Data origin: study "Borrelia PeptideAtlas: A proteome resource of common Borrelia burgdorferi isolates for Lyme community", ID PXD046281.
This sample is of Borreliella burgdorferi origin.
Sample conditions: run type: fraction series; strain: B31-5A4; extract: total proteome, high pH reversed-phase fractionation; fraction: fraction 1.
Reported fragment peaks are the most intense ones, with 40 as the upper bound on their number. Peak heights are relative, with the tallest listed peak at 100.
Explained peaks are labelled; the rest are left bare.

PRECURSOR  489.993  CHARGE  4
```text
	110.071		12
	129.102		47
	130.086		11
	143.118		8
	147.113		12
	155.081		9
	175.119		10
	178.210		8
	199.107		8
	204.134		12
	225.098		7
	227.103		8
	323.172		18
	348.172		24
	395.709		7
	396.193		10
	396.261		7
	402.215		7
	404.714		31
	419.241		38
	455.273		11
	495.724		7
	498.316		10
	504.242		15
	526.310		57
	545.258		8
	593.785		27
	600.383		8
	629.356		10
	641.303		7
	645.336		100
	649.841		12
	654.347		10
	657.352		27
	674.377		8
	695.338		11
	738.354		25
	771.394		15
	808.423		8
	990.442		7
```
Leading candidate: no peptide assigned